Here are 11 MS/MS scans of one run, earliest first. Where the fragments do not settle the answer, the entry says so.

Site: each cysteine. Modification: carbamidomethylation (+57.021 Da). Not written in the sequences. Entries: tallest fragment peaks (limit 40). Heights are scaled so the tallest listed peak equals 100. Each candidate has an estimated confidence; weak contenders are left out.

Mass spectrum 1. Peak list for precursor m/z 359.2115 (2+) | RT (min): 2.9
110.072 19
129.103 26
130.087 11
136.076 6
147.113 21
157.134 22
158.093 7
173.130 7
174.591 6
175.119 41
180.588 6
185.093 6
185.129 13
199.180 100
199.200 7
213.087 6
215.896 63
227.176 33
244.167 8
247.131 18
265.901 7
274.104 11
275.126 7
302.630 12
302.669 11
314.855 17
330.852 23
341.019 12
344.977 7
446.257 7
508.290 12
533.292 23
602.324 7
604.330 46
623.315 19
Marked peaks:
147.113  y1 +K
446.257  y4 +EGL
533.292  y5 +S
604.330  y6 +A
302.669  y6^2
185.129  b2 +IA
129.103  y1-H2O
130.087  y1-NH3
157.134  a2
244.167  a3
274.104  int. SEG
ID: IASEGLK
Reliability: leaning

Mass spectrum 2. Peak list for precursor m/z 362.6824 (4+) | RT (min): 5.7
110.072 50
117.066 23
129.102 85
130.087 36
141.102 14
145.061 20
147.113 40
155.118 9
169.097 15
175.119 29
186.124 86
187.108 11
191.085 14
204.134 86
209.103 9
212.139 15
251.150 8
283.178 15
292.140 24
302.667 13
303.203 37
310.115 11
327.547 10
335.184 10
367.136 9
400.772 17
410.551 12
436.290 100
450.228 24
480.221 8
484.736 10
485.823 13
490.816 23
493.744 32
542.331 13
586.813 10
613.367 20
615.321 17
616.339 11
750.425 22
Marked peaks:
147.113  y1 +K
204.134  y2 +G
303.203  y3 +V
542.331  y6 +GT[-18.0106]V
613.367  y7 +A
750.425  y8 +H
586.813  y12^2
615.321  y13^2 +G
410.551  y13^3
129.102  y1-H2O
130.087  y1-NH3
186.124  y2-H2O
187.108  y2-NH3
191.085  a2
310.115  int. GDH
367.136  int. GGDH
110.072  Imm-H
ID: MSGGDHIHAGT[-18.0106]VVGK
Reliability: fairly confident

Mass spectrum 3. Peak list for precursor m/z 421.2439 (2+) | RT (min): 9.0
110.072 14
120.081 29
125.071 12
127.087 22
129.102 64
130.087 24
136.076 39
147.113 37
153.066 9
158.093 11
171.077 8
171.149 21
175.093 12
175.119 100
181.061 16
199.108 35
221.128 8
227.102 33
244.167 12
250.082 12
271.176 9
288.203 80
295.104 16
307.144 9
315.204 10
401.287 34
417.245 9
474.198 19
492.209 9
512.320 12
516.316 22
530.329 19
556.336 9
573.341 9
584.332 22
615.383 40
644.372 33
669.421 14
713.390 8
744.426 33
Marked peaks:
175.119  y1 +R
417.245  y3 +LE
516.316  y4 +V
615.383  y5 +V
744.426  y6 +E
227.102  b2 +PE
158.093  y1-NH3
199.108  a2
ID: PEVVLER
Reliability: fairly confident

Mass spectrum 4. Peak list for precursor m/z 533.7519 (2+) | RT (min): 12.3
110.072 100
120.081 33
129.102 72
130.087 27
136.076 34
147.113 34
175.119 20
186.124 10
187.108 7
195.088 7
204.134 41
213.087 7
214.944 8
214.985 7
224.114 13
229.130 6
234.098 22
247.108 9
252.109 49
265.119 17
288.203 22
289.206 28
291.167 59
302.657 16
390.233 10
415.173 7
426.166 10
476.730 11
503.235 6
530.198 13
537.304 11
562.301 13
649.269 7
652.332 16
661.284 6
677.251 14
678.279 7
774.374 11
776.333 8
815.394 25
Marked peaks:
147.113  y1 +K
204.134  y2 +G
291.167  y3 +S
390.233  y4 +V
537.304  y5 +F
652.332  y6 +D
815.394  y7 +Y
476.730  y8^2 +H
252.109  b3 +GGH
415.173  b4 +Y
530.198  b5 +D
776.333  b7 +FV
129.102  y1-H2O
130.087  y1-NH3
186.124  y2-H2O
187.108  y2-NH3
234.098  b3-H2O
224.114  a3
195.088  int. GH
426.166  int. YDF
110.072  Imm-H
120.081  Imm-F
136.076  Imm-Y
ID: GGHYDFVSGK
Reliability: confident

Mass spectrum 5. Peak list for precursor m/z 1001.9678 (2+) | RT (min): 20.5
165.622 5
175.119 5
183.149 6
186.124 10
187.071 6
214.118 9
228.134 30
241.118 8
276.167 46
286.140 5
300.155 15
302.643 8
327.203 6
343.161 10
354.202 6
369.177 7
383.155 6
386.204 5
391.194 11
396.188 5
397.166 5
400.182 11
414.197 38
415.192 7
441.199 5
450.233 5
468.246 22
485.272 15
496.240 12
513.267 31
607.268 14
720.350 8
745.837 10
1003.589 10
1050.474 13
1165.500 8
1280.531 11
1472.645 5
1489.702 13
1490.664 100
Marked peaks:
175.119  y1 +R
276.167  y2 +T
391.194  y3 +D
607.268  y5 +TD
720.350  y6 +I
1050.474  y9 +SQN[+0.9840]
1165.500  y10 +D
1280.531  y11 +D
1490.664  y13 +PL
745.837  y13^2
187.071  b2 +AD
300.155  b3 +L
414.197  b4 +N
513.267  b5 +V
1472.645  y13-H2O
396.188  b4-H2O
397.166  b4-NH3
496.240  b5-NH3
386.204  a4
485.272  a5
186.124  int. NV-CO
214.118  int. NV
228.134  int. LN
327.203  int. LNV
343.161  int. DLN
441.199  int. PLDD
ID: ADLNVPLDDSQN[+0.9840]ITDDTR
Reliability: tentative
Also possible: ADLNVPLDDSQ[+0.9840]NITDDTR (doubtful)

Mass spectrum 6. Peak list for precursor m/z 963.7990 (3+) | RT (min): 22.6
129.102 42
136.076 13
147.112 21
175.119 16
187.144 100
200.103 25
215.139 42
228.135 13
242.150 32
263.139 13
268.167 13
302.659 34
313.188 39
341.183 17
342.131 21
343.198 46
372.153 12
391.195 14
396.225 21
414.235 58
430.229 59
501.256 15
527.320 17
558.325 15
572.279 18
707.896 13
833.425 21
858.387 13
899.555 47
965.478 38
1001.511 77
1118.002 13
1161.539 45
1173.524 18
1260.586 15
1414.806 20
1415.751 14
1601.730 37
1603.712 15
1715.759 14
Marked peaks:
147.112  y1 +K
430.229  y4 +PGE
558.325  y5 +K
833.425  y7 +GW[+31.9898]
1001.511  y9 +PA
501.256  y9^2
1161.539  y10 +C
1601.730  y14
1715.759  y15 +N
858.387  y15^2
1118.002  y19^2
215.139  b2 +TL
343.198  b3 +Q
414.235  b4 +A
527.320  b5 +L
129.102  y1-H2O
1173.524  y20-NH3^2
396.225  b4-H2O
187.144  a2
200.103  int. QA
228.135  int. VQ
242.150  int. LQ
263.139  int. YV
313.188  int. LQA
342.131  int. PDE
372.153  int. QEN
391.195  int. QYV
572.279  int. PAGW[+31.9898]K
136.076  Imm-Y
ID: TLQALQYVQENPDEVCPAGW[+31.9898]KPGEK
Reliability: fairly confident

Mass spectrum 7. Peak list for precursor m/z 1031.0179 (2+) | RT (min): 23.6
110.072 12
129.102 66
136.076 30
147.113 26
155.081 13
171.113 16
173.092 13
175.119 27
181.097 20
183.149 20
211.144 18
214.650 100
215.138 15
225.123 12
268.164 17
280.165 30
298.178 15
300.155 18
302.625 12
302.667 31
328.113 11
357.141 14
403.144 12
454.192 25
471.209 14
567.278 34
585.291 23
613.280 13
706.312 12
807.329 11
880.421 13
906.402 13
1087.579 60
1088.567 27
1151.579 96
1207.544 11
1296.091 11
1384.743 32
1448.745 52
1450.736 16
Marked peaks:
147.113  y1 +K
1151.579  y11
1448.745  y14 +PTV
173.092  b2 +AT
403.144  b4 +DS[+27.9949]
613.280  b6 +PL
129.102  y1-H2O
1087.579  y11-CH4SO
567.278  y11-H2O^2
1384.743  y14-CH4SO
155.081  b2-H2O
585.291  a6
280.165  int. PTV-H2O
298.178  int. PTV
328.113  int. DS[+27.9949]P
136.076  Imm-Y
ID: ATDS[+27.9949]PLPTVPGYDM[+15.9949]AGVVVK
Reliability: doubtful

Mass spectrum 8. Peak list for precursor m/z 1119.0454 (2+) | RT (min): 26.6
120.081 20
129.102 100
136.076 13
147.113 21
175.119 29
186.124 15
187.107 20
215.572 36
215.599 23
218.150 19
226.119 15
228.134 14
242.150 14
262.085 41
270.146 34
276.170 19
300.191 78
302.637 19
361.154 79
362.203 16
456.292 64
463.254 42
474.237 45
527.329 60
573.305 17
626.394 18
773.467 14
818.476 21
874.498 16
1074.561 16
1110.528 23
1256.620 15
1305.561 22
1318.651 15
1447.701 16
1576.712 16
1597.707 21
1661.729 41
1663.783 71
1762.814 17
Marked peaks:
175.119  y1 +R
456.292  y4 +PAL
527.329  y5 +A
626.394  y6 +V
773.467  y7 +F
1318.651  y12
1447.701  y13 +E
1663.783  y15 +SE
262.085  b2 +TC
361.154  b3 +V
474.237  b4 +L
573.305  b5 +V
187.107  int. VS
300.191  int. LVS
120.081  Imm-F
ID: TCVLVSEEDEEATFVAPALR at M+1
Reliability: confident

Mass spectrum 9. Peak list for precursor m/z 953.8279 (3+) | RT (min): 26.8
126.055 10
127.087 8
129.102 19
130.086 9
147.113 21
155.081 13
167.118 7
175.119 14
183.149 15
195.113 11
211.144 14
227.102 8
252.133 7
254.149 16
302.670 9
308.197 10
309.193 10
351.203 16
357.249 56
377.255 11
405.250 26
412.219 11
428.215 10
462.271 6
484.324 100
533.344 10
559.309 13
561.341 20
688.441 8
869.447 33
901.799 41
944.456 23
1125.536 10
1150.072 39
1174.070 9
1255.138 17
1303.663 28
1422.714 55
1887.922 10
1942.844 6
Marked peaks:
147.113  y1 +K
357.249  y3 +PL
688.441  y6 +FAL
1887.922  y17
944.456  y17^2
1150.072  y22^2
1255.138  y24^2 +PL
1303.663  y25^2 +P
869.447  y25^3
901.799  y26^3 +P
254.149  b3 +VGP
351.203  b4 +P
561.341  b6 +PL
130.086  y1-NH3
129.102  a2
533.344  a6
252.133  int. GPP
308.197  int. PPL
405.250  int. PPPL
412.219  int. PSGGL
ID: VGPPPLPSGGLPGTENS[+27.9949]DEARDFALPLK
Reliability: doubtful
Also possible: VGPPPLPSGGLPGT[+27.9949]ENSDEARDFALPLK (doubtful)

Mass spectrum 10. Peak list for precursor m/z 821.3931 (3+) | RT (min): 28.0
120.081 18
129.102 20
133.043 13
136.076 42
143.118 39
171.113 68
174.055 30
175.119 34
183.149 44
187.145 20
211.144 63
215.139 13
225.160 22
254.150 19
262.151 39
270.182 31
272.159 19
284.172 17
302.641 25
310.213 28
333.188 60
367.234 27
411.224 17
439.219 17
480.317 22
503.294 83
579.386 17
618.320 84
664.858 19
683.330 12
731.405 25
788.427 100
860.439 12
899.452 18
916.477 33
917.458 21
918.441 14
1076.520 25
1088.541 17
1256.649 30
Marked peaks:
175.119  y1 +R
262.151  y2 +S
333.188  y3 +A
503.294  y5 +GL
618.320  y6 +D
731.405  y7 +L
788.427  y8 +G
916.477  y9 +Q
1076.520  y10 +C
171.113  b2 +GL
270.182  b3 +V
367.234  b4 +P
480.317  b5 +L
579.386  b6 +V
899.452  y9-NH3
143.118  a2
183.149  int. PL-CO
211.144  int. PL
254.150  int. LAS-H2O
272.159  int. LAS
310.213  int. LVP
133.043  Imm-C(cam)
ID: GLVPLVGSNDESW[+31.9898]CQGLDGLASR
Reliability: leaning

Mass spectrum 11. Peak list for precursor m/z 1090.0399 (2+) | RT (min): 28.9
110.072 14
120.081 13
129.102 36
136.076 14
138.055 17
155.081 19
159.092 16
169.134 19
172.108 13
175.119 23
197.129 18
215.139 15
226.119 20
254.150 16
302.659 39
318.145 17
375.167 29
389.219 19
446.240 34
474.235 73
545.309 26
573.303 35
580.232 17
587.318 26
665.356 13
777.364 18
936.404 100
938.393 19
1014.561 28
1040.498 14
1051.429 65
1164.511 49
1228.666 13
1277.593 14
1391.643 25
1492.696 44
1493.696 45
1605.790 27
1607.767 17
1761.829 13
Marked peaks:
175.119  y1 +R
580.232  y5
936.404  y9
1051.429  y10 +N[+0.9840]
1164.511  y11 +I
1277.593  y12 +I
1391.643  y13 +N
1492.696  y14 +T
197.129  b2 +VP
254.150  b3 +G
474.235  b5 +YG
573.303  b6 +V
1014.561  b10
169.134  a2
446.240  a5
545.309  a6
155.081  int. PG
215.139  int. IT
318.145  int. PGY
375.167  int. PGYG
587.318  int. PGYGVI
136.076  Imm-Y
1493.696  y14 M+1
ID: VPGYGVITNIIN[+0.9840]GGLECGMGR at M+1
Reliability: leaning

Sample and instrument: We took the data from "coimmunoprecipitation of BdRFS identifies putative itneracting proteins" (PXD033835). The sample analysed here came from Brachypodium distachyon. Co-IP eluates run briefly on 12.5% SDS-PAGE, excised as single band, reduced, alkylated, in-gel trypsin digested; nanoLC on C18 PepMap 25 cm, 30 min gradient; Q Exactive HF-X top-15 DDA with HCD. Sample conditions: material: leaf; health: healthy; extract: co-immunoprecipitation eluate, in-gel trypsin digest. Peptides were generated by digestion with trypsin. These are HCD spectra.